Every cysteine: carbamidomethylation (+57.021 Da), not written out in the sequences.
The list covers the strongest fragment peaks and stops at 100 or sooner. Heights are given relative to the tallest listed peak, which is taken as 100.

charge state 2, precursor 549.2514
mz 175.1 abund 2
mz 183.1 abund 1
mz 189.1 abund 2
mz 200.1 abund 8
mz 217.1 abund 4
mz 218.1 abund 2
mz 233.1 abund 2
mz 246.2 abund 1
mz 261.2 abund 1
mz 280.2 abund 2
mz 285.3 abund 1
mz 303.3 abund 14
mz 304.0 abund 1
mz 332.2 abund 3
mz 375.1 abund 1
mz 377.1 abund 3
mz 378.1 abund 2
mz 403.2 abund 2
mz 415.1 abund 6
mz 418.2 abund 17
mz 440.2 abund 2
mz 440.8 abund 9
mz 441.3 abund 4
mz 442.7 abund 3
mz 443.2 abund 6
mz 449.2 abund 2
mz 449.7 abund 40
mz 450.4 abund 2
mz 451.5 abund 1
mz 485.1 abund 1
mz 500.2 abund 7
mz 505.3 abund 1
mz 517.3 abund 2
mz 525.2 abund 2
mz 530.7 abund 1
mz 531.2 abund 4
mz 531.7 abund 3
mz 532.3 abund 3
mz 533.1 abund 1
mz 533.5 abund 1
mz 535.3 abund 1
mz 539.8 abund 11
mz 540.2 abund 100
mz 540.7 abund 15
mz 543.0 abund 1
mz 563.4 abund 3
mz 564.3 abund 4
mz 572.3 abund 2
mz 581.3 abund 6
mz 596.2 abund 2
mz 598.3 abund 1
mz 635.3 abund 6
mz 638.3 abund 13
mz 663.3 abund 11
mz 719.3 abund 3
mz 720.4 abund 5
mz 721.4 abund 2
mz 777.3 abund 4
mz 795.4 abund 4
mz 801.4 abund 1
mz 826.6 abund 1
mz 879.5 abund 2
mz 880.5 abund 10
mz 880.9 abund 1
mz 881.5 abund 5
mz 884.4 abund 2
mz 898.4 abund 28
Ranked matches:
1) QAPYGYDQR, probability 99%
PTMs: none
Elemental formula: C48H68N14O16
Error: -5.0 ppm
Explained peaks: 540.2 precursor-H2O(2+), 449.7 y7(2+), 898.4 y7, 418.2 y3, 303.3 y2, 638.3 y5, 663.3 b6-NH3, 880.5 y7-H2O, 440.8 y7-H2O(2+), 200.1 b2, 500.2 b5-NH3, 443.2 b4-NH3, 581.3 y4, 564.3 y4-NH3, 795.4 b7, 777.3 b7-H2O, 563.4 y4-H2O, 517.3 b5

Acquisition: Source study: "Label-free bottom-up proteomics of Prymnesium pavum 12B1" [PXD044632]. Material from Prymnesium parvum was analysed. Lyophilized cells lysed in urea/SDS buffer, sonicated, reduced (DTT), alkylated (IAA), trypsin digested; nanoLC C18 (150 mm) 183-min gradient, Orbitrap Fusion positive mode, data-dependent HCD with ion-trap MS2. Experimental condition: strain: 12B1; material: lyophilized cell pellet; extract: tryptic peptides (urea/SDS lysate). Proteins were cut into peptides with trypsin. The instrument in this experiment was Orbitrap Fusion; ions were fragmented by CID. Fragments were measured at unit resolution, so match them within 0.5 m/z.